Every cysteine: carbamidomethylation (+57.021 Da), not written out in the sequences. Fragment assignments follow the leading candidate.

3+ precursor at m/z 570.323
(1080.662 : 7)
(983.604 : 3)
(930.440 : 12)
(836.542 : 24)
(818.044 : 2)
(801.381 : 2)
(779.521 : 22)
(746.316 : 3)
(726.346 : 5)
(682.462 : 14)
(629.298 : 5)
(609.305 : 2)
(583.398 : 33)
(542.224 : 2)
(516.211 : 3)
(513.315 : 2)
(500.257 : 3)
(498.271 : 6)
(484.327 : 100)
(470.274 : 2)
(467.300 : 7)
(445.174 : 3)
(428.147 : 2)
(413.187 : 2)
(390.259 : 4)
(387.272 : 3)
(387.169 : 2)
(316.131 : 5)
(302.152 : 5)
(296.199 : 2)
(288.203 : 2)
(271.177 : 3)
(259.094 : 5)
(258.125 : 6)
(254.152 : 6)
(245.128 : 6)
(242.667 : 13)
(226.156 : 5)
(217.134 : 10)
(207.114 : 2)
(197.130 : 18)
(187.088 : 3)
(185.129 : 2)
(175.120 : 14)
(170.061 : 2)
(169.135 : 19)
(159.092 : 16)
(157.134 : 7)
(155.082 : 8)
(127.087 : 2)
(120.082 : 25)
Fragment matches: 175.12 is y1 +R | 288.20 is y2 +L | 387.27 is y3 +V | 484.33 is y4 +P | 242.67 is y4²⁺ | 583.40 is y5 +V | 682.46 is y6 +V | 779.52 is y7 +P | 390.26 is y7²⁺ | 836.54 is y8 +G | 983.60 is y9 +F | 1080.66 is y10 +P | 185.13 is b2 +IA | 500.26 is b4 +WE | 629.30 is b5 +E | 726.35 is b6 +P | 930.44 is b8 +FG | 271.18 is y2-NH3 | 467.30 is y4-NH3 | 157.13 is a2 | 127.09 is int(GP-CO) | 155.08 is int(GP) | 169.14 is int(PV-CO) | 197.13 is int(PV) | 217.13 is int(PF-CO) | 245.13 is int(PF) | 254.15 is int(GPV) | 258.13 is int(AW) | 259.09 is int(EE) | 296.20 is int(PVV) | 302.15 is int(PFG) | 316.13 is int(WE) | 387.17 is int(AWE) | 445.17 is int(WEE) | 498.27 is int(PFGPV) | 516.21 is int(AWEE) | 542.22 is int(WEEP) | 120.08 is immonium F | 159.09 is immonium W
First choice: IAWEEPFGPVVPVLR (confidence 99%)
Modifications: none | Calculated monoisotopic mass: 1707.9348 Da | Intensity explained: 94% | Cleavages seen: 12 of 14 | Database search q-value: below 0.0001 | Neutral mass: 1707.947 Da

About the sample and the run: Sample source (organism): Arabidopsis thaliana. Conditions of this sample: strain: Col-0; genotype: wild type; material: seedlings (cotyledons); treatment: lincomycin; time: 6 days after sowing; extract: soluble protein fraction. The digesting enzyme was trypsin. The instrument in this experiment was Q Exactive.